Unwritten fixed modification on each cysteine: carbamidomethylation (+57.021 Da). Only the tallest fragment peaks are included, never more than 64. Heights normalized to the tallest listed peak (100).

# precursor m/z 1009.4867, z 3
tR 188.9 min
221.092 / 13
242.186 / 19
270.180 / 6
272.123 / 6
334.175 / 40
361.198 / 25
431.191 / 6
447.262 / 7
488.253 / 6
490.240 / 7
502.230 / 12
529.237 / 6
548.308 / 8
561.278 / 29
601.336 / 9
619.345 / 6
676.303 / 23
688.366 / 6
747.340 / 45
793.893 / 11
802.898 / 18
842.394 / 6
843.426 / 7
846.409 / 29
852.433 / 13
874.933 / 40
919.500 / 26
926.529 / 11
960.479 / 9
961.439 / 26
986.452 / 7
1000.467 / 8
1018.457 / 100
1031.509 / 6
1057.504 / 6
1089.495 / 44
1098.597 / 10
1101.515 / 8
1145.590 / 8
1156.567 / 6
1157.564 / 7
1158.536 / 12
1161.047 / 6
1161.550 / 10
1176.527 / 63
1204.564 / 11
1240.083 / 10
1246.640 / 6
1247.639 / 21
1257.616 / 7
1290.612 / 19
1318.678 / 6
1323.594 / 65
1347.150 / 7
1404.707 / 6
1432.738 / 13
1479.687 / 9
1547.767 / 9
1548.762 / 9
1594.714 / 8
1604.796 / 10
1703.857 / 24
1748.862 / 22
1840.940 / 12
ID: GYLLTASGRPETSVDGVFSAGDVADAEWR
Confidence: 99%
Molecular formula: C132H200N36O46
Theoretical neutral mass: 3025.4417 Da
Mass error: -1.1 ppm
Neutral mass: 3025.438 Da
Peaks accounted for: [(361.198, "y2"), (490.240, "y3"), (561.278, "y4"), (676.303, "y5"), (747.340, "y6"), (846.409, "y7"), (961.439, "y8"), (1018.457, "y9"), (1089.495, "y10"), (1176.527, "y11"), (1323.594, "y12"), (1479.687, "y14"), (1594.714, "y15"), (1161.047, "y22++"), (1204.564, "y23++"), (1240.083, "y24++"), (1290.612, "y25++"), (1347.150, "y26++"), (221.092, "b2"), (334.175, "b3"), (447.262, "b4"), (548.308, "b5"), (619.345, "b6"), (919.500, "b9"), (1145.590, "b11"), (1246.640, "b12"), (1432.738, "b14"), (1547.767, "b15"), (1604.796, "b16"), (802.898, "b16++"), (1703.857, "b17"), (852.433, "b17++"), (601.336, "b6-H2O"), (688.366, "b7-H2O"), (793.893, "b16-H2O++"), (843.426, "b17-H2O++"), (960.479, "b19-H2O++"), (272.123, "int. VDG"), (1161.550, "y22++ isotope"), (1548.762, "b15 isotope")]

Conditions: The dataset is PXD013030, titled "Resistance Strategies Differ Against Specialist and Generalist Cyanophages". Digested with trypsin. Measured on Q Exactive (HCD).